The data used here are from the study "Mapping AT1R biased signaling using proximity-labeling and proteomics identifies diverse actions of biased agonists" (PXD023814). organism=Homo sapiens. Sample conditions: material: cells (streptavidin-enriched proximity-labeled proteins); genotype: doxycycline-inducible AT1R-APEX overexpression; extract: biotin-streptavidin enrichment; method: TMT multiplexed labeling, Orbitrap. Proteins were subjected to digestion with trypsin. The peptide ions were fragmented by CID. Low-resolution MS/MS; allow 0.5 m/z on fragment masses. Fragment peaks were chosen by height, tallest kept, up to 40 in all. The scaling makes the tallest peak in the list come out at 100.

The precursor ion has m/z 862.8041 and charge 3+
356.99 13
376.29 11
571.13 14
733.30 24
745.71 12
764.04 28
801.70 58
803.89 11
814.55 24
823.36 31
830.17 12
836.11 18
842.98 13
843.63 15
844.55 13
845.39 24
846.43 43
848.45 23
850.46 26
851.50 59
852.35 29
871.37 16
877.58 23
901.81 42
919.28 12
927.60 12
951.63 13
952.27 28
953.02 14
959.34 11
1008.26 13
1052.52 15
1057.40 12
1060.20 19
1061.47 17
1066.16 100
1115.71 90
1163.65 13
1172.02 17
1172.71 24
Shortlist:
1) DQIVDLTVGNNK(+229.16)TLLDIDNTR: 0.99
Precursor mass error: +1.6 ppm
Intensity explained: 50%
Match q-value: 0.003
Protein match: Keratin, type I cytoskeletal 9 (KRT9, P35527)
Residues: 213-233
Protein's organism: Homo sapiens
Measured neutral mass: 2585.390 Da
Order not shown by the fragments: D1-Q2, V8-G9, N10-K12, D16-R21
Peak identities: b3 = 356.99 | b5 = 571.13 | y6 = 733.30 | b12++ = 764.04 | b13++ or y12-H2O++ = 814.55 | y12++ = 823.36 | y7 = 846.43 | b14++ = 871.37 | y14++ = 901.81 | b15++ = 927.60 | y15++ = 952.27 | y8 = 959.34 | y17++ = 1066.16 | y18++ = 1115.71 | y19++ = 1172.02